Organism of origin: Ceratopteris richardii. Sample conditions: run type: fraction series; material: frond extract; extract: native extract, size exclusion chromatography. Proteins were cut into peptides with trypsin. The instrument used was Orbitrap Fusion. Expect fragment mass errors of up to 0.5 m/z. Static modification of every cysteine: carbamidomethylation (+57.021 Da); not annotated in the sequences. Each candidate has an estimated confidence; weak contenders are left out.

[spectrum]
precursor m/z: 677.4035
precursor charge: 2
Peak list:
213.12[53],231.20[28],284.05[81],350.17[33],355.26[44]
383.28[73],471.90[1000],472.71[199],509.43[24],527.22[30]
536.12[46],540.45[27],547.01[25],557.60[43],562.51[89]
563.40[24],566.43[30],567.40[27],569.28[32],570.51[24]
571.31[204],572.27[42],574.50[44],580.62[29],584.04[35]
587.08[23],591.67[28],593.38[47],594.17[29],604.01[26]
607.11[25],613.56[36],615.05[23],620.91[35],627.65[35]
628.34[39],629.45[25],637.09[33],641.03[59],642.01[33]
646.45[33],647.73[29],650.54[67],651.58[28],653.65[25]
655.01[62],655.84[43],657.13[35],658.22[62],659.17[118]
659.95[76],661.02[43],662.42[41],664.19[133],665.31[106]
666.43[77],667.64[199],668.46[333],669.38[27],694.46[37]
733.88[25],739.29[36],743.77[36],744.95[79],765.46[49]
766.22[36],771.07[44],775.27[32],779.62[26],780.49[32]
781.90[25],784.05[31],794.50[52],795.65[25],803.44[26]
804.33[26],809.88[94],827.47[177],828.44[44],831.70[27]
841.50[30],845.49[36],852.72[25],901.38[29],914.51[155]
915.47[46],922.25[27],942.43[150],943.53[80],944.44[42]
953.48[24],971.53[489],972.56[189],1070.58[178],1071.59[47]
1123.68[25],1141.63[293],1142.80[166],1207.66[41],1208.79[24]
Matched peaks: y7 = 827.47, y8 = 914.51, y9 = 971.53, y10 = 1070.58, y11 = 1141.63, y11^2+ = 571.31, b2 = 213.12, b3 = 284.05, b4 = 383.28, b6 = 527.22, b12 = 1207.66, y11-18 = 1123.68, y11-18^2+ = 562.51, parent-18^2+ = 668.46, y7 M+1 = 828.44, y8 M+1 = 915.47, y9 M+1 = 972.56, y10 M+1 = 1071.59, y11 M+1 = 1142.80, b12 M+1 = 1208.79
Call: VIAVGSPVEELLK (0.99)
PTMs: none
Chemical formula: C62H108N14O19
Error: +0.7 ppm
Share of listed intensity explained: 37%
Cleavages seen: 6 of 12
Species: Ceratopteris richardii
Order not shown by the fragments: V1-I2, P7-L12